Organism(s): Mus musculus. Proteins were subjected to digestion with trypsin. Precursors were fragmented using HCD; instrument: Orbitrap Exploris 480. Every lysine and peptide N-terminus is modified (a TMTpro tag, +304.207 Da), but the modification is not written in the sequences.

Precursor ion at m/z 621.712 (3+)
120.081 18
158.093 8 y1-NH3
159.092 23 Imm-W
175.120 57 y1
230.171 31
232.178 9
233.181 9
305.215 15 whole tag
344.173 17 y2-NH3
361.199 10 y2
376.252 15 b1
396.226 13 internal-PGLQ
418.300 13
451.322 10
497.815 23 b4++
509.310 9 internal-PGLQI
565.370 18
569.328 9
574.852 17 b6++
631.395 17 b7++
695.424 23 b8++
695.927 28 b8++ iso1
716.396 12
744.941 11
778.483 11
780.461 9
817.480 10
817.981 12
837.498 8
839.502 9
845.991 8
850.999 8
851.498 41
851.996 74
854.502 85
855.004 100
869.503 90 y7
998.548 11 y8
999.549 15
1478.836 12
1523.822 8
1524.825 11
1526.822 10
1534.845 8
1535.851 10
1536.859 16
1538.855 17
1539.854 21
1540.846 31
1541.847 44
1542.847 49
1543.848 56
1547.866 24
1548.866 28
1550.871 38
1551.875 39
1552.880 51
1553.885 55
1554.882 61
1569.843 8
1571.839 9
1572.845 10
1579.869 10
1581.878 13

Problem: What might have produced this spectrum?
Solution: AGKEPGLQIWR (0.99)

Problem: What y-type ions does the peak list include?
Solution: y1, y2, y7 and y8.